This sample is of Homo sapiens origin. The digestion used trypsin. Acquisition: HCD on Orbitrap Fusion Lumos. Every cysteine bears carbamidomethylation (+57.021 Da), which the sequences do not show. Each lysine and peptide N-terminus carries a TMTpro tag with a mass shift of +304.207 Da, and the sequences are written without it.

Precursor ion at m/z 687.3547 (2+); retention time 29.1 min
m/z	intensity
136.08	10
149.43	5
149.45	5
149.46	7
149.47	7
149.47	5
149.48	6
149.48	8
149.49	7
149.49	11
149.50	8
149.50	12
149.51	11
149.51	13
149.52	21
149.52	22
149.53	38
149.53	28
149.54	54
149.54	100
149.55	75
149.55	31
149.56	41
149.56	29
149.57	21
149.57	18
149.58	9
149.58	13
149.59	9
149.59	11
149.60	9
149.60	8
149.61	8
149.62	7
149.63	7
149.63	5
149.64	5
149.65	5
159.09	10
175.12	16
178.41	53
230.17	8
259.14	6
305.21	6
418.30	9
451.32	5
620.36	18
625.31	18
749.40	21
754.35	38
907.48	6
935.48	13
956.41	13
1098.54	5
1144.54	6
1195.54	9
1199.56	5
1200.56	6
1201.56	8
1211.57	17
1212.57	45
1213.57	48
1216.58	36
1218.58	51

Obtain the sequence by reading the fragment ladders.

For precursor m/z 687.3547 and charge 2+: neutral mass 1372.695 Da.

y ladder, starting at 19.018 for water plus a proton, read from the C-terminus:
y1 175.12: +156.10 = R
y? 625.31: +450.19 = a gap, left open
y? 754.35: +129.04 = E
y? 956.41: +202.06 = a gap that may be A + M, or D + S (this step gives no order)
Mass difference, last y ion to MH+: 417.29 = L/I with the terminal +304.21

b fragments, read from the N-terminus, starting with one proton (1.007):
b1 418.30: +417.29 = L/I with the terminal +304.21
b3 620.36: +202.06 = a gap that may be A + M, or D + S (this step gives no order)
b4 749.40: +129.04 = E
b5 935.48: +186.08 = W
b6 1098.54: +163.06 = Y
(MH+ - H2O) less the final b ion: 257.15 = a gap that may be R + T (this step gives no order)

From b 1098.54, y 175.12 and the neutral mass: 101.05 = T

Together the steps give L(202.06 Da)EWYTR, with each open stretch written as its mass. Read L as L or I.

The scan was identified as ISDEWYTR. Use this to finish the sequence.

202.06 = SD (calculated 202.059)
Total: 1372.695 Da calculated, 1372.695 Da from the precursor.

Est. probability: 0.99
Annotation: 136.08 (Y immonium), 159.09 (W immonium), 175.12 (y_1), 259.14 (y_2-NH3), 305.21 (cleaved tag), 418.30 (b_1), 620.36 (b_3), 625.31 (y_4), 749.40 (b_4), 754.35 (y_5), 907.48 (a_5), 935.48 (b_5), 956.41 (y_7), 1098.54 (b_6)